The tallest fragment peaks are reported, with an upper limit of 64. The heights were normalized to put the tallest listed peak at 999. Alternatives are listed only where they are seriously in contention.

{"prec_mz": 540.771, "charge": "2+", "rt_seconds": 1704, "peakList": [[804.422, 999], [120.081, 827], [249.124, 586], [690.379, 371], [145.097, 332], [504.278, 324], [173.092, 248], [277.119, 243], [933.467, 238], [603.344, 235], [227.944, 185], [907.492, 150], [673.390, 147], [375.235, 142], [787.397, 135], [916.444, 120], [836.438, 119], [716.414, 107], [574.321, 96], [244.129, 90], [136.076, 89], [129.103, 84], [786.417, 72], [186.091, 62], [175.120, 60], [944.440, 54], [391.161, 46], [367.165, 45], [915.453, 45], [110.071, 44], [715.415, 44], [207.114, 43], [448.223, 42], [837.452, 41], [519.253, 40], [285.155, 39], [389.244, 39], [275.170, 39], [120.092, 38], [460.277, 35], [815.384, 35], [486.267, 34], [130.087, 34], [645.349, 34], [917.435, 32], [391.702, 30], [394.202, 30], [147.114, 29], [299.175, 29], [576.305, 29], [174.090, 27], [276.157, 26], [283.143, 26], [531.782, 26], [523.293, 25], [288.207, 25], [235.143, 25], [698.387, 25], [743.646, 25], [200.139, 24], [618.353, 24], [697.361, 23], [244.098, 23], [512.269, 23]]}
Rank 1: FENSVESLR
Confidence: 0.99
Calculated mass: 1079.5247 Da
Share of listed intensity explained: 63%
Cleavages seen: 8 of 8
Precursor neutral mass: 1079.527 Da
Fragment matches: imm(F) at 120.081, y1 at 175.120, y4-NH3^2+ at 244.129, a2 at 249.124, b2 at 277.119, y2 at 288.207, y3 at 375.235, b3 at 391.161, y7-NH3^2+ at 394.202, y4-H2O at 486.267, y4 at 504.278, y5 at 603.344, y6 at 690.379, y7-H2O at 786.417, y7-NH3 at 787.397, y7 at 804.422, y8-H2O at 915.453, y8-NH3 at 916.444, y8 at 933.467
Looks chimeric with: TAAYVNAIEK [z=2] - y1 at 147.114, b2 at 173.092, y2 at 276.157, y4 at 460.277, y5 at 574.321, y6 at 673.390, y8 at 907.492

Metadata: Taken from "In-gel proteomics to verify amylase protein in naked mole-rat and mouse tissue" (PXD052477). The study's record names Mus musculus and Heterocephalus glaber. Conditions of this sample: extract: in-gel tryptic digest. Peptides were generated by digestion with trypsin. Data were collected with HCD fragmentation on Orbitrap Exploris 480.